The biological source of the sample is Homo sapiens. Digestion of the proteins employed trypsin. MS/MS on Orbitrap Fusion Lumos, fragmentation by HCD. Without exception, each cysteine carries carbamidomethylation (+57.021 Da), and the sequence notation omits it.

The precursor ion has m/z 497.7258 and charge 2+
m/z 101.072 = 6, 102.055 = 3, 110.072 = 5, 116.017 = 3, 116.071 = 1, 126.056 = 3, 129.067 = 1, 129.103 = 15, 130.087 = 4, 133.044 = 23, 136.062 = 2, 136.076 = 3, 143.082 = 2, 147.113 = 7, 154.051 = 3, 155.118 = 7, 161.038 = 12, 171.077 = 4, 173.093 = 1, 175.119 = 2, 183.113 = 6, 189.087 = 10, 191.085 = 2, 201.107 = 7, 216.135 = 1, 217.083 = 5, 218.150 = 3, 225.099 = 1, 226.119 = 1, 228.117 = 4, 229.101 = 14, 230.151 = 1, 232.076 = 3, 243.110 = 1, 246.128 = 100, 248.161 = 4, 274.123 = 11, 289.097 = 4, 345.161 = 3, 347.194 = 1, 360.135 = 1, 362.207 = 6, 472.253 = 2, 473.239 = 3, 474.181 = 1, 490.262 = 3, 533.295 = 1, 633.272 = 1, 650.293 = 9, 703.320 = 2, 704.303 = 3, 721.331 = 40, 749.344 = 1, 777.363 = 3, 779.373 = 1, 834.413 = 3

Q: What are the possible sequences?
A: CIACQNTK
Probability correct: 0.99
Also possible: none found

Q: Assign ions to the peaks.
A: 101.072 -> Imm-Q, 129.103 -> y1-H2O, 130.087 -> y1-NH3, 133.044 -> a1, 147.113 -> y1, 230.151 -> y2-H2O, 232.076 -> AC internal, 243.110 -> QN internal, 246.128 -> a2, 248.161 -> y2, 274.123 -> b2, 289.097 -> CQ internal, 345.161 -> b3, 360.135 -> ACQ internal, 362.207 -> y3, 472.253 -> y4-H2O, 473.239 -> y4-NH3, 474.181 -> ACQN internal, 490.262 -> y4, 633.272 -> y5-NH3, 650.293 -> y5, 703.320 -> y6-H2O, 704.303 -> y6-NH3, 721.331 -> y6, 834.413 -> y7